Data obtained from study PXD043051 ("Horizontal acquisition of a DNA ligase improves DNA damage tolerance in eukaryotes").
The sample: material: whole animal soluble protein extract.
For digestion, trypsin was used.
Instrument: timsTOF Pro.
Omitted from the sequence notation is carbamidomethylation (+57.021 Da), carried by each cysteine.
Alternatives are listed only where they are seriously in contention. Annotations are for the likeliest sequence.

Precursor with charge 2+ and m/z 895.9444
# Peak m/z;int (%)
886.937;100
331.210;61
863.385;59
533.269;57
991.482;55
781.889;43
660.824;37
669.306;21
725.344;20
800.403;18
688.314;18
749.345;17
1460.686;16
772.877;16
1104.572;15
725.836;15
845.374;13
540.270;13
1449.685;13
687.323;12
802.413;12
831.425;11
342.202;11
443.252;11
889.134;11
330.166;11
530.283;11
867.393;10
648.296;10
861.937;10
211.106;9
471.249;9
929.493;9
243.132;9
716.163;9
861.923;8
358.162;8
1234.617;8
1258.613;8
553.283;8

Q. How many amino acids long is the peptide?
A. It contains 16 residues.

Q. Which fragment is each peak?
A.
m/z 211.106: b2-H2O
m/z 330.166: int(IES)
m/z 331.210: y3
m/z 342.202: b3
m/z 443.252: a4
m/z 471.249: b4
m/z 533.269: y5
m/z 540.270: b5-H2O
m/z 648.296: y6
m/z 660.824: y12++
m/z 669.306: b6-H2O
m/z 687.323: b6
m/z 725.344: y13++
m/z 749.345: y7
m/z 772.877: y14-H2O++
m/z 781.889: y14++
m/z 800.403: b7
m/z 831.425: y15++
m/z 845.374: y8-H2O
m/z 863.385: y8
m/z 886.937: parent-H2O++
m/z 991.482: y9
m/z 1104.572: y10
m/z 1258.613: b11
m/z 1449.685: y13
m/z 1460.686: b13

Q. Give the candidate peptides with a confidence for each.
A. EVIESELKNTDSDGVR 99%

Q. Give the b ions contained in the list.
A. b3, b4, b6, b7, b11 and b13.